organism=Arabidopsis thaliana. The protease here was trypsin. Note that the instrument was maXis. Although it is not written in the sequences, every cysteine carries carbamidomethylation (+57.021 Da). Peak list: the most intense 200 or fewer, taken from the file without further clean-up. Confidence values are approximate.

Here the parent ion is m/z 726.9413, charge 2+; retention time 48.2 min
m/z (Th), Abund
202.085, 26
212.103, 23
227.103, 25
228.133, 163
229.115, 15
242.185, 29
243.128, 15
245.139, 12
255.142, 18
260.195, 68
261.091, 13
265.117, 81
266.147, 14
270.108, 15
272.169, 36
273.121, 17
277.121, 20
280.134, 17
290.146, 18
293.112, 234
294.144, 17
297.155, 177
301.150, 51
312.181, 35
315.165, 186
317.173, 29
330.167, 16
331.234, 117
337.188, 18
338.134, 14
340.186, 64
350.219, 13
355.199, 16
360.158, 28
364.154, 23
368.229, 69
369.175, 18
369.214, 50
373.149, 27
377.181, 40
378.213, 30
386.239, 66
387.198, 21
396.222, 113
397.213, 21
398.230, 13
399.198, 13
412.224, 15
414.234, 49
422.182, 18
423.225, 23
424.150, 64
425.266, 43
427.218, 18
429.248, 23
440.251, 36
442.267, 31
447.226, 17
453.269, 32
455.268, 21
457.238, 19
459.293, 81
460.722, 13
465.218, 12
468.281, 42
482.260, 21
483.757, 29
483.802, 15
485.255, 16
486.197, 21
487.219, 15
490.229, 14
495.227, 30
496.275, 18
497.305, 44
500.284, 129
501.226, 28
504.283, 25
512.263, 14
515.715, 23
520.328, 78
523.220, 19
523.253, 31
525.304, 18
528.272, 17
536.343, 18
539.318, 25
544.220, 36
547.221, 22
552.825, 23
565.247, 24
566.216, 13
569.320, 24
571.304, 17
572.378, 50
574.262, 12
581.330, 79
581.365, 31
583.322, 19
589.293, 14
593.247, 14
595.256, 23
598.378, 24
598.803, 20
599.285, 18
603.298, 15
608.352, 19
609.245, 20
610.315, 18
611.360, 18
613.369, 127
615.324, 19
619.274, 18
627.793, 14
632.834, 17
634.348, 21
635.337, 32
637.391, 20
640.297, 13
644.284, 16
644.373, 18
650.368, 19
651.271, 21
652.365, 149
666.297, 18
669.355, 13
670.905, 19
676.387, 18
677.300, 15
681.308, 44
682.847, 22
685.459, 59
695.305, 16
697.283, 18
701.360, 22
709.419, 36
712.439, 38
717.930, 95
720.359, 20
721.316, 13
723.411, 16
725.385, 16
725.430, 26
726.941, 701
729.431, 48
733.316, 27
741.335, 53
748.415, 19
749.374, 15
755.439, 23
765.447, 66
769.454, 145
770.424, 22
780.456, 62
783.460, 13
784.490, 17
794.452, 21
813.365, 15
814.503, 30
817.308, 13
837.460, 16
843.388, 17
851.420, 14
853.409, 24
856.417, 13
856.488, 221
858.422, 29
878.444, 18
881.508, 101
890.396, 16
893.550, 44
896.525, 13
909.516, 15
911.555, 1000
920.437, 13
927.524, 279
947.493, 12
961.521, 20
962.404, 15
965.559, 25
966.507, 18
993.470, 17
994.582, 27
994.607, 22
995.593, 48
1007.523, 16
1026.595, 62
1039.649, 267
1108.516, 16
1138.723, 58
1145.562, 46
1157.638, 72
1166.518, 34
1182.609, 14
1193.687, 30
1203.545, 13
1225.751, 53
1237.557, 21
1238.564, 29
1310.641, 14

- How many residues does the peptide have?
  13 amino acid residues.

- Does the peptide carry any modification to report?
  No.

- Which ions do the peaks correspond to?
    911.555 y8
  726.941 prec^2
  1039.649 y9
  315.165 b3
  297.155 b3-18
  228.133 b2
  652.365 int(PELLQA)
  331.234 y3
  396.222 b4-18
  881.508 b8
  717.930 prec-18^2
  459.293 y4
  581.330 int(PELLQ)
  520.328 y9^2
  260.195 y2
  386.239 a4
  340.186 int(PEL)
  685.459 y6
  1138.723 y10
  1225.751 y11
  301.150 int(NSV)
  572.378 y5
  414.234 b4
  893.550 y8-18
  468.281 int(KPEL)
  453.269 int(PELL)
  442.267 y4-17
  1193.687 b11
  814.503 y7
  242.185 y2-18
  994.582 b9
  227.103 int(PE)
  429.248 int(NSVK)
  552.825 b10-18^2
  525.304 b5-17
  337.188 int(KPE-18)
  355.199 int(KPE)

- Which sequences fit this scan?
  LNSVKPELLQALK
Confidence in the match: almost certain